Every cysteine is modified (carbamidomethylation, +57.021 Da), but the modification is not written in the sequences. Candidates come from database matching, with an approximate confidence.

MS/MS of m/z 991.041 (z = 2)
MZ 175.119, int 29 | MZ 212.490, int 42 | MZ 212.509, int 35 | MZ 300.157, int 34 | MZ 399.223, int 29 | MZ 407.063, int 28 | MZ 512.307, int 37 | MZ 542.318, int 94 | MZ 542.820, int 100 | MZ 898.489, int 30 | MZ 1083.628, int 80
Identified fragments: 175.119 y1; 300.157 b3; 399.223 b4; 512.307 b5; 542.318 y10++; 542.820 y10++ 13C; 1083.628 y10
Rank 1: ADLVLVDGDPLTDIAAARR
Posterior probability: 90%
PTMs: none
Formula: C85H145N25O29
Share of listed intensity explained: 75%
Cleavages seen: 5 of 18
Protein match: Amidohydrolase (DC432_14890, A0A2T7VZK8)

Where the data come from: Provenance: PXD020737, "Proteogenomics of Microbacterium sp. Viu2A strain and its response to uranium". Sample source (organism): Microbacterium sp. The proteins underwent trypsin digestion. These spectra were measured on Q Exactive HF.